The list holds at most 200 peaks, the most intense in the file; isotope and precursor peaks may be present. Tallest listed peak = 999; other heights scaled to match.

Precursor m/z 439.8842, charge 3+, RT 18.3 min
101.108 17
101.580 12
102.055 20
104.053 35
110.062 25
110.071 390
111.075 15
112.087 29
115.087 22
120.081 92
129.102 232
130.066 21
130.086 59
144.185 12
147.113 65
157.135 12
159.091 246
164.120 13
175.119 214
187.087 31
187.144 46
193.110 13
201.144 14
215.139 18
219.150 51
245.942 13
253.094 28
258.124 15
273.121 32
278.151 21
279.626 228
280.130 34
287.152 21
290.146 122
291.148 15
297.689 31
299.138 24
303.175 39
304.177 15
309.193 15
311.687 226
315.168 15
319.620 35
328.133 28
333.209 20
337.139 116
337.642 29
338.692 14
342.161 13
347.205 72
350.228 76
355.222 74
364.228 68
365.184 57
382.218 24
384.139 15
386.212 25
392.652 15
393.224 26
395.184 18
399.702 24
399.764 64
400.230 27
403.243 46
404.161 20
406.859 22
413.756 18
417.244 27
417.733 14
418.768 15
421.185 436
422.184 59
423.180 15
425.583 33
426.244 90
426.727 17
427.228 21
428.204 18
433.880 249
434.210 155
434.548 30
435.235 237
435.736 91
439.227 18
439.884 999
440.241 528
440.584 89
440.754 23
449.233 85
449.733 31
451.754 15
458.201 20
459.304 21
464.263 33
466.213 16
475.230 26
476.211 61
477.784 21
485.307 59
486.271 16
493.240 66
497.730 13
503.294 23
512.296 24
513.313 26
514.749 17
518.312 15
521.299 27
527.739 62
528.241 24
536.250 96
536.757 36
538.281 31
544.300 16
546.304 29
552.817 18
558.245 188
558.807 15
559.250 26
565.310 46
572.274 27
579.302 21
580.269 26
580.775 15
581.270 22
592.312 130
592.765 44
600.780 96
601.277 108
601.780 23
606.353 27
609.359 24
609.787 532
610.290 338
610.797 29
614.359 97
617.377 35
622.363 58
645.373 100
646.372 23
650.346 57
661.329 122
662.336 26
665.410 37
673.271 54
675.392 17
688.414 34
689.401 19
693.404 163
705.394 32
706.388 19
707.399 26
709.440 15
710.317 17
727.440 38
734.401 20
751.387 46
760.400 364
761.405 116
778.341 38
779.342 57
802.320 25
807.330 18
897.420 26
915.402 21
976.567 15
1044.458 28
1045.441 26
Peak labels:
175.119 → y1 +R
290.146 → y2 +D
421.185 → y3 +M
558.245 → y4 +H
279.626 → y4^2+
673.271 → y5 +D
337.139 → y5^2+
802.320 → y6 +E
915.402 → y7 +L
458.201 → y7^2+
536.250 → y8^2+ +R
609.787 → y9^2+ +F
406.859 → y9^3+
403.243 → b3 +VFR
645.373 → b5 +LE
760.400 → b6 +D
449.233 → b7^2+ +H
514.749 → b8^2+ +M
572.274 → b9^2+ +D
273.121 → y2-17
404.161 → y3-17
328.133 → y5-18^2+
392.652 → y6-18^2+
527.739 → y8-17^2+
600.780 → y9-18^2+
601.277 → y9-17^2+
219.150 → a2
617.377 → a5
433.880 → p-18^3+
439.884 → p^3+
253.094 → int(DH)
304.177 → int(FR)
546.304 → int(FRLE)
102.055 → imm. E
104.053 → imm. M
110.071 → imm. H
112.087 → imm. R-17
120.081 → imm. F
111.075 → imm. H isotope
280.130 → y4^2+ isotope
291.148 → y2 isotope
337.642 → y5^2+ isotope
434.210 → p-18^3+ isotope
434.548 → p-18^3+ 2nd isotope
449.733 → b7^2+ isotope
528.241 → y8-17^2+ isotope
559.250 → y4 isotope
601.780 → y9-17^2+ isotope
610.290 → y9^2+ isotope
610.797 → y9^2+ 2nd isotope
646.372 → b5 isotope
761.405 → b6 isotope
Proposed peptides:
1. VFRLEDHMDR (99%)
Modifications: none
Formula: C56H88N18O17S
Monoisotopic mass: 1316.6296 Da
Precursor mass error: +0.9 ppm
Cleavages seen: 9 of 9
Species: Akkermansia muciniphila
Neutral mass: 1316.631 Da
Order taken from the database: none
Another precursor seems to contribute: TLRDKLVQSMK, charge 3, m/z 440.26; its peaks: y1 147.113, b2 215.139, y2 278.151, y3 365.184, y4 493.240, y5 592.312, b5 614.359, y6 705.394

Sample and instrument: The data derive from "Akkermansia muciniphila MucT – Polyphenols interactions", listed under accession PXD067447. Origin (species): Akkermansia muciniphila ATCC BAA-835. Sample conditions: strain: MucT (ATCC BAA-835); material: cells; medium: basal medium; treatment: vehicle control; time: 21 h. Enzyme: trypsin. The instrument was Orbitrap Exploris 480, and the fragmentation method was HCD.